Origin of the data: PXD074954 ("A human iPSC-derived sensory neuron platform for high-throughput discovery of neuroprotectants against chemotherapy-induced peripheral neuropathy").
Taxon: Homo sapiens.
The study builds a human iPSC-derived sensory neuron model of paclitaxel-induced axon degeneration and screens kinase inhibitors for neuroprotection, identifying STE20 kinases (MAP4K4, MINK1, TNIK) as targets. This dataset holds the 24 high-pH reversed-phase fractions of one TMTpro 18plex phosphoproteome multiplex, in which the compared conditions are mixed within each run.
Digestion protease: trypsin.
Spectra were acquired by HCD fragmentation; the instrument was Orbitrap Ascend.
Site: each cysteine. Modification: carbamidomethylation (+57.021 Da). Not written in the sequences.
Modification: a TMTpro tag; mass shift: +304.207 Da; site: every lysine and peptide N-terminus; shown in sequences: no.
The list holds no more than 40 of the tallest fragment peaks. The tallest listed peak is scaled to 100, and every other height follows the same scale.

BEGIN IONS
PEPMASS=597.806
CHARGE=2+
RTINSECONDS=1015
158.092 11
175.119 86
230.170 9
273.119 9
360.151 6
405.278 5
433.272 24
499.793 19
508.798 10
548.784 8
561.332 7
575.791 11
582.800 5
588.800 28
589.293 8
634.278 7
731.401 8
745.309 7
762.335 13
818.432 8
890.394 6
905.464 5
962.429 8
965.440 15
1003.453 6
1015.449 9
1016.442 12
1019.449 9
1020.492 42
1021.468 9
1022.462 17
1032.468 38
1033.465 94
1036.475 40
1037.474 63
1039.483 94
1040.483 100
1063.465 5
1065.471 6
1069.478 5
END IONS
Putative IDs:
* QQS[Dehydrated]TSSDR: speculative
* QQSTS[Dehydrated]SDR: speculative
* QQST[Dehydrated]SSDR: speculative
* QQSTSS[Dehydrated]DR: speculative
Localization is not certain.
Measured neutral mass: 1193.597 Da
Ion assignments under the best match: 158.092 = y1-NH3, 175.119 = y1, 273.119 = y2-NH3, 360.151 = y3-NH3, 405.278 = a1, 433.272 = b1, 561.332 = b2, 588.800 = precursor-H2O++, 589.293 = precursor-NH3++, 634.278 = y6, 731.401 = b4, 745.309 = y7-NH3, 762.335 = y7, 818.432 = b5, 905.464 = b6, 1020.492 = b7